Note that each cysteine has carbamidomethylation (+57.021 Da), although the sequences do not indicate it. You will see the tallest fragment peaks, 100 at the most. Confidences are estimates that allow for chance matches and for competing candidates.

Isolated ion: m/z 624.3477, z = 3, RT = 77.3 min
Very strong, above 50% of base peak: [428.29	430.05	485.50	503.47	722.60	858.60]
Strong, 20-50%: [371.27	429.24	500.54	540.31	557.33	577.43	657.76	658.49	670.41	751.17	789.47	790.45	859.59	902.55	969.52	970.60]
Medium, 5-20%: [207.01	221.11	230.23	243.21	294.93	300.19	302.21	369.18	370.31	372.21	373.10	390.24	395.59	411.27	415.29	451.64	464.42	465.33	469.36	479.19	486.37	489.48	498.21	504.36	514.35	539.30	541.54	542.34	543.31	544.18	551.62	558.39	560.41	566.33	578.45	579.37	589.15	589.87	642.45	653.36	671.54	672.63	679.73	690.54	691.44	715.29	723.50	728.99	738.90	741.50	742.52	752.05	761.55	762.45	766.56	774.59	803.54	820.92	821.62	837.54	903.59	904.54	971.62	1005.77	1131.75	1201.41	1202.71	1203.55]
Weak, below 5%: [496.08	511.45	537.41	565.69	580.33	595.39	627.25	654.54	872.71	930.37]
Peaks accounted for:
y3: 371.27
y4: 428.29
y5: 557.33
y6: 670.41
y7: 741.50
y9: 969.52
y9++: 485.50
y12++: 679.73
y13++: 728.99
y15++: 820.92
b3: 302.21
b4: 415.29
b5: 514.35
b6: 642.45
b7: 789.47
b8: 902.55
b8++: 451.64
b9++: 500.54
b12++: 657.76
b13++: 722.60
b14++: 751.17
y4-NH3: 411.27
y5-H2O: 539.30
y5-NH3: 540.31
y6-NH3: 653.36
y4 iso1: 429.24
y5 iso1: 558.39
y6-NH3 iso1: 654.54
y6 iso1: 671.54
b8 iso1: 903.59
y9 iso1: 970.60
Possible peptides:
#1 VMAIVQFLPMALEGPVR 99%
Modified residues: none | Chemical formula: C86H143N21O21S2 | Taxon: Trypanosoma cruzi | Precursor neutral mass: 1870.021 Da | Residues whose order the peaks leave open: V1-M2, P15-R17

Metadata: Species sampled: Trypanosoma cruzi Dm28c. Recorded for this sample: strain: Dm28c; treatment: pull-down bait TcSub2. Protease used: trypsin. Acquisition instrument: LTQ Orbitrap XL ETD. Fragment masses are of low resolution, good to about 0.5 m/z.